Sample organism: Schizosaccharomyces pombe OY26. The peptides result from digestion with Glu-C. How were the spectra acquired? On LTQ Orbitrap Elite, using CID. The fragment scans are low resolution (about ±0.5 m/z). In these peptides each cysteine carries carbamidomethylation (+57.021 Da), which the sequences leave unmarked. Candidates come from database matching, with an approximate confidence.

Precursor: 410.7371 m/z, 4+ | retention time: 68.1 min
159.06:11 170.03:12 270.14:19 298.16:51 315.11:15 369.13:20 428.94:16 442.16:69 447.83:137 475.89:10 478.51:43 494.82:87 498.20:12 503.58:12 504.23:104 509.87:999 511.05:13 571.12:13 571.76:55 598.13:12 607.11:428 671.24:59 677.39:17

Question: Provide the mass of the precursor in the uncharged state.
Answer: Neutral mass = 4 × (m/z − 1.00728) = 1638.919 Da.

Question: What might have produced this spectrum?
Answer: IWKAGEVVRSLRPE (99%)

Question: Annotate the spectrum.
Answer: 478.51: y8++, 571.76: y10++, 607.11: y11++, 671.24: y12++, 447.83: y12+++, 509.87: y13+++

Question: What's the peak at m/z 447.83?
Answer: The m/z 447.83 peak is y12+++, meaning the last 12 residues (KAGEVVRSLRPE), charge 3+.

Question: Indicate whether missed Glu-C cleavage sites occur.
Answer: Uncut after E6; total 1.